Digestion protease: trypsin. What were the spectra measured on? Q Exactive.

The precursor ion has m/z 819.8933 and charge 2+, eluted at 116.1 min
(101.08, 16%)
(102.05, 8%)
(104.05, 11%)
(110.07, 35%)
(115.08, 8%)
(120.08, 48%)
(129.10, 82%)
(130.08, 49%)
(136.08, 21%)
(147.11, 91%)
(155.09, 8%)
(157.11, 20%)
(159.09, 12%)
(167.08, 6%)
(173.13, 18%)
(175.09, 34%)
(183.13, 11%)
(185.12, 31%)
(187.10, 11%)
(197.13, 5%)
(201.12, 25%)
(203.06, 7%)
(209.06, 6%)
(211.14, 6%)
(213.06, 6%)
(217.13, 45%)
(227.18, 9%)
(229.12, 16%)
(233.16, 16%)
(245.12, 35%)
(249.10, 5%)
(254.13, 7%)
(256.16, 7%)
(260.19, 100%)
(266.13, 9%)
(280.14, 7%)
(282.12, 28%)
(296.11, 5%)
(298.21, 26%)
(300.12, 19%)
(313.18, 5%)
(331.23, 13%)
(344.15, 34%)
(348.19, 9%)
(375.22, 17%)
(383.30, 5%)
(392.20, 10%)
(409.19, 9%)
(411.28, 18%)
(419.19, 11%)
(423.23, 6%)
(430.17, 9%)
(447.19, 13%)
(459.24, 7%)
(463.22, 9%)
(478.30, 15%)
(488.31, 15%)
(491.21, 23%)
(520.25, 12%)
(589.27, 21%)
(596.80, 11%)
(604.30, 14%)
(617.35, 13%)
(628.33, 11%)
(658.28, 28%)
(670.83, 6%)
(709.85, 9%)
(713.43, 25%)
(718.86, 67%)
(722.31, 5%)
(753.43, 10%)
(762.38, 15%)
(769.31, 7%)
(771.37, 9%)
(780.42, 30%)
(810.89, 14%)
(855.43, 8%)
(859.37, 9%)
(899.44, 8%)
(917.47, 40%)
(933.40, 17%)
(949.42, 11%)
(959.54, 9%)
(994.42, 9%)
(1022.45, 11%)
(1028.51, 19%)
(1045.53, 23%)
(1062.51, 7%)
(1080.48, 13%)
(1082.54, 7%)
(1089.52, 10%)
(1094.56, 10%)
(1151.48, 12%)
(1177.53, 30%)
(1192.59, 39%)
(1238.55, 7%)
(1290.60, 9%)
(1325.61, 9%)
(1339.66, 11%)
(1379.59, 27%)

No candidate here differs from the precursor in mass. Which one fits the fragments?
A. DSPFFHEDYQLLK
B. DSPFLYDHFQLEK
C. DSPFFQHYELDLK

DSPFFQHYELDLK, labeled C. b and y ion matches: 12 for A, 9 for B and 22 for C.

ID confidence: 99%
Peak labels: y1 = 147.11; y2 = 260.19; y3 = 375.22; y4 = 488.31; y5 = 617.35; y6 = 780.42; y7 = 917.47; y7^2+ = 459.24; y8 = 1045.53; y9 = 1192.59; y9^2+ = 596.80; y10 = 1339.66; y11^2+ = 718.86; y12^2+ = 762.38; b2 = 203.06; b3 = 300.12; b4 = 447.19; b6 = 722.31; b7 = 859.37; b8 = 1022.45; b9 = 1151.48; b11 = 1379.59; y8-NH3 = 1028.51; y11-H2O^2+ = 709.85; a4 = 419.19; precursor-H2O^2+ = 810.89; internal PFF = 392.20; internal HYE = 430.17; F immonium = 120.08; Y immonium = 136.08